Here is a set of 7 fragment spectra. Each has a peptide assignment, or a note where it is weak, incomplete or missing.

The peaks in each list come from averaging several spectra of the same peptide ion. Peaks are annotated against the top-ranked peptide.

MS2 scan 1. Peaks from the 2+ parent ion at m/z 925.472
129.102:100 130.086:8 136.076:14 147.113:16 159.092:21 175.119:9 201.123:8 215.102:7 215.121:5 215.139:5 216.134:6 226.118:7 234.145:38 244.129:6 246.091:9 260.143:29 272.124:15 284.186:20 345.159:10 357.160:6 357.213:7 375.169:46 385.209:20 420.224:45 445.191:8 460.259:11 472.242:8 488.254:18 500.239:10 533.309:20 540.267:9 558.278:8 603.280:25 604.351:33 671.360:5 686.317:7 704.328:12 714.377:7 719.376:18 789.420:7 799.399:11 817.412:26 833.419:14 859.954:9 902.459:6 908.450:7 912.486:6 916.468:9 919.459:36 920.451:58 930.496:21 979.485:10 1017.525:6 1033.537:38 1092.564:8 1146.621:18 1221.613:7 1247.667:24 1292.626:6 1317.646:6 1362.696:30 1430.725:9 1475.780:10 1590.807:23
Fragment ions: 129.102 is y1-H2O+ | 130.086 is y1-NH3+ | 147.113 is y1+ | 159.092 is immonium W | 201.123 is int IS | 215.139 is int TL | 216.134 is y2-H2O+ | 234.145 is y2+ | 244.129 is int KD | 260.143 is b2+ | 357.160 is b3-H2O+ | 357.213 is int KDI | 375.169 is b3+ | 420.224 is y3+ | 445.191 is int DIDT | 460.259 is a4+ | 472.242 is int KDID | 488.254 is b4+ | 533.309 is y4+ | 603.280 is b5+ | 604.351 is y5+ | 686.317 is b6-H2O+ | 704.328 is b6+ | 719.376 is y6+ | 789.420 is a7+ | 799.399 is b7-H2O+ | 817.412 is b7+ | 833.419 is y7+ | 859.954 is y15++ | 912.486 is b8-H2O+ | 916.468 is prec-H2O++ | 920.451 is y8+ | 930.496 is b8+ | 1017.525 is b9+ | 1033.537 is y9+ | 1146.621 is y10+ | 1247.667 is y11+ | 1317.646 is b12+ | 1362.696 is y12+ | 1430.725 is b13+ | 1475.780 is y13+ | 1590.807 is y14+
Likeliest peptide: MKDIDTLISNN[+0.9840]ALWSK
Assignment confidence: 95%
Share of listed intensity explained: 78% | Protein's organism: Escherichia coli

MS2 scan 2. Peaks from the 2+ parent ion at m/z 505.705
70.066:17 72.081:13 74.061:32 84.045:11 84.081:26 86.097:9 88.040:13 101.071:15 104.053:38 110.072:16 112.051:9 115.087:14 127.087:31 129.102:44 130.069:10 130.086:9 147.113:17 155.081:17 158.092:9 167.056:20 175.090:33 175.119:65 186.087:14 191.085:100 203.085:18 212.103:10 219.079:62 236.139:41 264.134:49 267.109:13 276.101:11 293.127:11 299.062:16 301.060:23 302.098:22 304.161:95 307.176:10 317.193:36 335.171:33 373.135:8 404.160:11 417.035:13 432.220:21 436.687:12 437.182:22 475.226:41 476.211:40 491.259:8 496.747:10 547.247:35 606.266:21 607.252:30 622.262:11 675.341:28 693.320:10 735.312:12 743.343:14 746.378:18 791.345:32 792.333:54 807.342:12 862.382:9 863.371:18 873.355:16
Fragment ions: 84.045 is immonium E-H2O | 101.071 is immonium Q | 104.053 is immonium M | 155.081 is b2-CH4SO+ | 158.092 is y1-NH3+ | 175.119 is y1+ | 191.085 is a2+ | 212.103 is b3-CH4SO+ | 219.079 is b2+ | 276.101 is b3+ | 302.098 is int GN[+0.9840]E | 304.161 is y2+ | 404.160 is b4+ | 476.211 is y4+ | 607.252 is y5+ | 735.312 is y6+ | 792.333 is y7+ | 863.371 is y8+
Likeliest peptide: M[+15.9949]AGQMGN[+0.9840]ER
Assignment confidence: 99%
Share of listed intensity explained: 40% | Protein's organism: Escherichia coli

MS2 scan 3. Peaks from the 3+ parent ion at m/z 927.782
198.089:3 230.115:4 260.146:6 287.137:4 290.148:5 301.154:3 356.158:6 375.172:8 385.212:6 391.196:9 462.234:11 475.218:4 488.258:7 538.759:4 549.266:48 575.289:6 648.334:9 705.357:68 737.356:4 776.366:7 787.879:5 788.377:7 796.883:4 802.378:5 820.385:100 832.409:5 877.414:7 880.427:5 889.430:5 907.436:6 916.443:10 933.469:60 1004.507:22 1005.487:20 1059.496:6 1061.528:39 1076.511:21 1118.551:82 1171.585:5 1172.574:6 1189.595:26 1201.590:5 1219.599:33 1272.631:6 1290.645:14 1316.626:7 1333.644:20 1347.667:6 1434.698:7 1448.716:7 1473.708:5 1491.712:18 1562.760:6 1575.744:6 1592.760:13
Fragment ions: 230.115 is int TQ | 260.146 is b2+ | 287.137 is int TGGA | 290.148 is y2+ | 301.154 is int TQA | 375.172 is b3+ | 385.212 is int IDGV | 391.196 is y3+ | 462.234 is y4+ | 488.258 is b4+ | 538.759 is b10++ | 549.266 is y5+ | 575.289 is b5+ | 648.334 is y6+ | 705.357 is y7+ | 737.356 is y16-H2O++ | 776.366 is b7+ | 787.879 is y17-H2O++ | 788.377 is y17-NH3++ | 796.883 is y17++ | 802.378 is y8-H2O+ | 820.385 is y8+ | 832.409 is b16++ | 877.414 is b8+ | 880.427 is b18-H2O++ | 889.430 is b18++ | 916.443 is y9-NH3+ | 933.469 is y9+ | 1004.507 is y10+ | 1061.528 is y11+ | 1076.511 is b10+ | 1118.551 is y12+ | 1171.585 is b11-H2O+ | 1172.574 is b11-NH3+ | 1189.595 is b11+ | 1201.590 is y13-H2O+ | 1219.599 is y13+ | 1272.631 is b12-H2O+ | 1290.645 is b12+ | 1316.626 is y14-NH3+ | 1333.644 is y14+ | 1347.667 is b13+ | 1434.698 is y15+ | 1448.716 is b14+ | 1473.708 is y16-H2O+ | 1491.712 is y16+ | 1562.760 is b15+ | 1575.744 is y17-NH3+ | 1592.760 is y17+
Likeliest peptide: MKDLSSNTQALTGTNTGGAIDGVSATDR
Assignment confidence: 99%
Share of listed intensity explained: 94%

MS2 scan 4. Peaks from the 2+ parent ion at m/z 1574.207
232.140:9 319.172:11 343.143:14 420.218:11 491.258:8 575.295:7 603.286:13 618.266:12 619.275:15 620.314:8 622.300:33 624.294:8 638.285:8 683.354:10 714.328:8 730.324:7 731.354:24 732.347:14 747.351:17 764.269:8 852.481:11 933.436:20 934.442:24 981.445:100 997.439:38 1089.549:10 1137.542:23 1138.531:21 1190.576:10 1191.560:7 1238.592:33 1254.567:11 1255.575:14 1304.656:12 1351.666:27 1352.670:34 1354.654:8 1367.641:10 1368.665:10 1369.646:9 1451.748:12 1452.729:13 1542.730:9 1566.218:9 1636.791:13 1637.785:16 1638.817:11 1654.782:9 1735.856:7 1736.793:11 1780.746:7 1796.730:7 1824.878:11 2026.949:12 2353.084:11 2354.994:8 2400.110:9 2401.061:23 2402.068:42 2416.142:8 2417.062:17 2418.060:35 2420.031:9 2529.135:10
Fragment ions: 232.140 is y2+ | 319.172 is y3+ | 420.218 is y4+ | 491.258 is y5+ | 622.300 is y6+ | 730.324 is b6-H2O+ | 981.445 is y9+ | 1137.542 is y11+ | 1138.531 is y11+ 13C | 1191.560 is y22-H2O++ | 1238.592 is y12+ | 1255.575 is y23-H2O++ | 1351.666 is y13+ | 1352.670 is y13+ 13C | 1636.791 is y15+ | 1637.785 is y15+ 13C | 1796.730 is b15+ | 2400.110 is y22+
Likeliest peptide: LPM[+15.9949]N[+0.9840]FQPYDSDADWVITGVPFDMATSGR
Assignment confidence: 85%
Share of listed intensity explained: 39% | Protein's organism: Escherichia coli

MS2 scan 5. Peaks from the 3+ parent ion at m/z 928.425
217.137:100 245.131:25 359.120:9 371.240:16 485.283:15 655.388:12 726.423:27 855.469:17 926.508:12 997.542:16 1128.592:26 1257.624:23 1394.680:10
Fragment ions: 217.137 is a2+ | 245.131 is b2+ | 359.120 is int NN[+0.9840]E | 371.240 is y3+ | 485.283 is y4+ | 655.388 is y6+ | 726.423 is y7+ | 855.469 is y8+ | 926.508 is y9+ | 997.542 is y10+ | 1128.592 is y11+ | 1257.624 is y12+ | 1394.680 is y13+
Likeliest peptide: LMNN[+0.9840]EEISEEAQHEMAAEAGINPVR
Assignment confidence: 45%
Alternatives: LMN[+0.9840]NEEISEEAQHEMAAEAGINPVR - 45%
The doubt is over which residue is modified.
Protein's organism: Escherichia coli

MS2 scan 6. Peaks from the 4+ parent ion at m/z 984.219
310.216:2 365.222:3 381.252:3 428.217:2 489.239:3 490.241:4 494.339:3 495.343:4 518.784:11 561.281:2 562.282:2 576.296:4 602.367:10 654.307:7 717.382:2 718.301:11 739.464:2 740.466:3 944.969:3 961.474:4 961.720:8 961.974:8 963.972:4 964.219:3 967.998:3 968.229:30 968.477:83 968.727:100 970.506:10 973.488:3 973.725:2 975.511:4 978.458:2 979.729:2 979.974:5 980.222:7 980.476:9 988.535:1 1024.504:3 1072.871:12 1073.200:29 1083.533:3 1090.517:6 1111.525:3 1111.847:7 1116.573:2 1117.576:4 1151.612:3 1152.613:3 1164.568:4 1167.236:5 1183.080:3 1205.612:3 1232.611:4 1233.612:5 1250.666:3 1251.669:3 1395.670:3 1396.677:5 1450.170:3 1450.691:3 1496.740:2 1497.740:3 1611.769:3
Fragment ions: 518.784 is y9++ | 576.296 is y10++ | 602.367 is y6+ | 654.307 is b6-CH4SO+ | 717.382 is y7+ | 718.301 is b6+ | 944.969 is y16++ | 968.229 is prec-CH4SO++++ | 968.477 is prec-CH4SO++++ 13C | 968.727 is prec-CH4SO++++ 13C2 | 979.729 is prec-H2O++++ | 979.974 is prec-NH3++++ | 980.222 is prec-NH3++++ 13C | 980.476 is prec-NH3++++ 13C2 | 1072.871 is y28+++ | 1073.200 is y28+++ 13C | 1111.525 is b28+++ | 1111.847 is b28+++ 13C | 1151.612 is y10+ | 1152.613 is y10+ 13C | 1167.236 is y31+++ | 1183.080 is y20++ | 1496.740 is y13-H2O+ | 1497.740 is y13-NH3+
Likeliest peptide: M[+15.9949]MRPGEPPTREAAESLFENLFFSEDRYDLSAVGR
Assignment confidence: 40%
Alternatives: MM[+15.9949]RPGEPPTREAAESLFENLFFSEDRYDLSAVGR - 20%
The doubt is over which residue is modified.

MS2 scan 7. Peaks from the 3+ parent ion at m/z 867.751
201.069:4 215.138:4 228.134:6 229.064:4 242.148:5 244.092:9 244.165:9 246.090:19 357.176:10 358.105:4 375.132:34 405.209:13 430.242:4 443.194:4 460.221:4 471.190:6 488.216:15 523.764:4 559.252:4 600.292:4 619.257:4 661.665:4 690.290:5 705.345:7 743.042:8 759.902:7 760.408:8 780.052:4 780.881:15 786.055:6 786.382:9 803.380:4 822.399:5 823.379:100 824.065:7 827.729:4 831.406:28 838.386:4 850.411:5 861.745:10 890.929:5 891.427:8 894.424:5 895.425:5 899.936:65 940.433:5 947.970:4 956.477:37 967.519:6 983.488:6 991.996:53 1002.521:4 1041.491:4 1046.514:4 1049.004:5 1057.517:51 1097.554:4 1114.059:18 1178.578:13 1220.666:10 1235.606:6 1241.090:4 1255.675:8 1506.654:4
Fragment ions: 229.064 is b2-NH3+ | 242.148 is int QI | 244.092 is int NE | 246.090 is b2+ | 357.176 is int NEL | 358.105 is b3-NH3+ | 375.132 is b3+ | 405.209 is y3+ | 460.221 is a4+ | 471.190 is b4-NH3+ | 488.216 is b4+ | 523.764 is y8++ | 619.257 is b5+ | 690.290 is b6+ | 743.042 is y19+++ | 780.881 is y13++ | 786.055 is y20+++ | 786.382 is y20+++ 13C | 803.380 is b7+ | 822.399 is y14-H2O++ | 824.065 is y21+++ | 831.406 is y14++ | 861.745 is prec-H2O+++ | 890.929 is y15-H2O++ | 891.427 is y15-NH3++ | 899.936 is y15++ | 940.433 is b8+ | 947.970 is y16-NH3++ | 956.477 is y16++ | 983.488 is y17-NH3++ | 991.996 is y17++ | 1041.491 is b9+ | 1046.514 is y8+ | 1049.004 is y18-NH3++ | 1057.517 is y18++ | 1114.059 is y19++ | 1178.578 is y20++ | 1235.606 is y21++
Likeliest peptide: MNELMALHTGQSLEQIERDTER
Assignment confidence: 99%
Share of listed intensity explained: 69% | Protein's organism: Escherichia coli

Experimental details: The sample under study is from Escherichia coli. The fragmentation method was HCD.